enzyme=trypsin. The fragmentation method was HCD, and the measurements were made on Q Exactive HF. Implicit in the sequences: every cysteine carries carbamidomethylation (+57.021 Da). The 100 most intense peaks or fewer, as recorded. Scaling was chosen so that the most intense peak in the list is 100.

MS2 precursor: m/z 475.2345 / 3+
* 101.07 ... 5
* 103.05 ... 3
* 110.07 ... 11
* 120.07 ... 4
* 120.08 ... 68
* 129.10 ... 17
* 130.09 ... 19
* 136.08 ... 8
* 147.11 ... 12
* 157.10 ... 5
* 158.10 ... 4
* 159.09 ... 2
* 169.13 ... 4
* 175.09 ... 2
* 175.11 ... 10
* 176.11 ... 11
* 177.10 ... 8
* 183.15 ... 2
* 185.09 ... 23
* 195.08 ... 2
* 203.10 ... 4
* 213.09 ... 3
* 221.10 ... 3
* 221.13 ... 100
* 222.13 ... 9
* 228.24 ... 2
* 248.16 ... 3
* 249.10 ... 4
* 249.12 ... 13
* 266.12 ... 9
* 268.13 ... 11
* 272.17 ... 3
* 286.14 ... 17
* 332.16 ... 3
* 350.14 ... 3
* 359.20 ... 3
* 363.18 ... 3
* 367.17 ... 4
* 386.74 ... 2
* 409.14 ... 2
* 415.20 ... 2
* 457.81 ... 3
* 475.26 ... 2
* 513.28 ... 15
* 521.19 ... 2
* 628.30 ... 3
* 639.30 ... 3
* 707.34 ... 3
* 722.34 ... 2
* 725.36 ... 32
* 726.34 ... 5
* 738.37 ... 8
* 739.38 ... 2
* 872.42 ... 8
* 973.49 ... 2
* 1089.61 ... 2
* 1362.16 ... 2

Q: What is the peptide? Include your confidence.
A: TFTTTFPDHQTK (99%)

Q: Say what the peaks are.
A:
  147.11 y(1)+
  248.16 y(2)+
  513.28 y(4)+
  628.30 y(5)+
  725.36 y(6)+
  363.18 y(6)++
  872.42 y(7)+
  973.49 y(8)+
  249.12 b(2)+
  639.30 b(11)++
  129.10 y(1)-H2O+
  130.09 y(1)-NH3+
  359.20 y(3)-NH3+
  707.34 y(6)-H2O+
  332.16 b(3)-H2O+
  221.13 a(2)+
  175.11 internal TT-CO
  185.09 internal PD-CO
  203.10 internal TT
  213.09 internal PD
  266.12 internal HQ
  350.14 internal PDH
  101.07 immonium Q
  110.07 immonium H
  120.08 immonium F
  222.13 a(2)+ iso1

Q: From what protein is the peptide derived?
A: MYG1 protein (SMACR_06284, A0A8S9A3L3), residues 83 to 94.

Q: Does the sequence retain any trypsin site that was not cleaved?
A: There are none.